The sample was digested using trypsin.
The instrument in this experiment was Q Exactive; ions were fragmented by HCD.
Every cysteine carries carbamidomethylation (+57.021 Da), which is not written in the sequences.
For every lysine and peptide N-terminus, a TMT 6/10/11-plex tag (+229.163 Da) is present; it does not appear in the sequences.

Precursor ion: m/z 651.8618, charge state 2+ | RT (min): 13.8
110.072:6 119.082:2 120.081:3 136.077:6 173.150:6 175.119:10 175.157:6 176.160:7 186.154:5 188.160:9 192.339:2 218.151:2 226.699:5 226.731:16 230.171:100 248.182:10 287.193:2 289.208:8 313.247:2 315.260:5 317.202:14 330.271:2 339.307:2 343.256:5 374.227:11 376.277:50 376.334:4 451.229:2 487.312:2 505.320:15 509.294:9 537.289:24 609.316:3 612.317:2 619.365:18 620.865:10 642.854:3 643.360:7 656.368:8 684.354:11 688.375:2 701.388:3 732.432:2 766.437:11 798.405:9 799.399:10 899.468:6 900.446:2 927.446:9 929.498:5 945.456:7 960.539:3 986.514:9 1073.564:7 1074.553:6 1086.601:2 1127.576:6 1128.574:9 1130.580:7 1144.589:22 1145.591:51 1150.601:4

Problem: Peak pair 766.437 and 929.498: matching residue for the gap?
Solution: gap=163.061; residue=tyrosine (Y); residue mass=163.063

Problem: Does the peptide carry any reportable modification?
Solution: None to report.

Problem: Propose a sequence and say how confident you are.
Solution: SGYFNEK
Probability correct: 99%

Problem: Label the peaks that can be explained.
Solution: 376.28 = y1, 505.32 = y2, 619.37 = y3, 766.44 = y4, 929.50 = y5, 986.51 = y6, 317.20 = b1, 374.23 = b2, 537.29 = b3, 684.35 = b4, 798.41 = b5, 927.45 = b6, 487.31 = y2-H2O, 289.21 = a1, 509.29 = a3, 656.37 = a4, 642.85 = parent-H2O 2+, 643.36 = parent-NH3 2+, 120.08 = imm F, 136.08 = imm Y, 230.17 = whole tag, 799.40 = b5 M+1